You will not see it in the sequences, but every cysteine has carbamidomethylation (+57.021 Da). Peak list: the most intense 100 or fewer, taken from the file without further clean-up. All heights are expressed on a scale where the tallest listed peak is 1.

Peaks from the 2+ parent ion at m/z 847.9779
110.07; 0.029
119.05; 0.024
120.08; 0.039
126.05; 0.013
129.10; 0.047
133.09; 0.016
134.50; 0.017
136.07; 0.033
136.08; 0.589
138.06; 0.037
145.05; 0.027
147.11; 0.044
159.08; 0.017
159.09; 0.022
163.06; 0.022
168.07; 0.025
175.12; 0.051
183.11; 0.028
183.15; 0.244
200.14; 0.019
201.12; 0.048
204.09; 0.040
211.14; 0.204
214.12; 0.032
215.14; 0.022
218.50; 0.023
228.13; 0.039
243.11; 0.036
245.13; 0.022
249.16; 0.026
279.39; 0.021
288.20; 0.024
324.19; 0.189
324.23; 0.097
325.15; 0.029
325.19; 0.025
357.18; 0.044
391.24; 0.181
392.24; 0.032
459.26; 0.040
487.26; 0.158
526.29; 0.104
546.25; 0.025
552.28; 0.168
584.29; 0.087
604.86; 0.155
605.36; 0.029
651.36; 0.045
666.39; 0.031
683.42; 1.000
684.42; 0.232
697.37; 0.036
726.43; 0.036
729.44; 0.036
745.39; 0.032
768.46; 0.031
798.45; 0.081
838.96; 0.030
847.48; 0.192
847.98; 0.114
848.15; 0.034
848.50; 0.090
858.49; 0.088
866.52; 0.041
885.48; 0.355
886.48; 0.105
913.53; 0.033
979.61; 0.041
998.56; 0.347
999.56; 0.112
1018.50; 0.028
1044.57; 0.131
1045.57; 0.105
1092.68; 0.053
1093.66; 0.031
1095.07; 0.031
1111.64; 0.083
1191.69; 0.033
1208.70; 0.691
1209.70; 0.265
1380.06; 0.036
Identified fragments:
175.12  y1
288.20  y2
683.42  y6
798.45  y7
885.48  y8
998.56  y9
1111.64  y10
1208.70  y11
604.86  y11²⁺
324.19  b3
487.26  b4
666.39  y6-NH3
1191.69  y11-NH3
183.11  a2
838.96  p-H2O²⁺
847.98  p²⁺
183.15  internal PL-CO
200.14  internal LN-CO
201.12  internal LS
211.14  internal PL
228.13  internal LN
324.23  internal PLL
526.29  internal PLLSD
136.08  Imm-Y
325.19  b3 isotope
605.36  y11²⁺ isotope
684.42  y6 isotope
886.48  y8 isotope
999.56  y9 isotope
1209.70  y11 isotope
What it could be: {"[-17.0265]-QVLYPLLSDPALNLR": 0.99}
Modified residues: cyclisation to pyroglutamate on the N-terminus; Elemental formula: C79H127N19O22; Calculated mass: 1693.9403 Da; Precursor error: +0.6 ppm; Share of listed intensity explained: 70%; Cleavages seen: 9 of 14

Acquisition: The sample was sourced from Homo sapiens. The spectra were recorded with HCD fragmentation.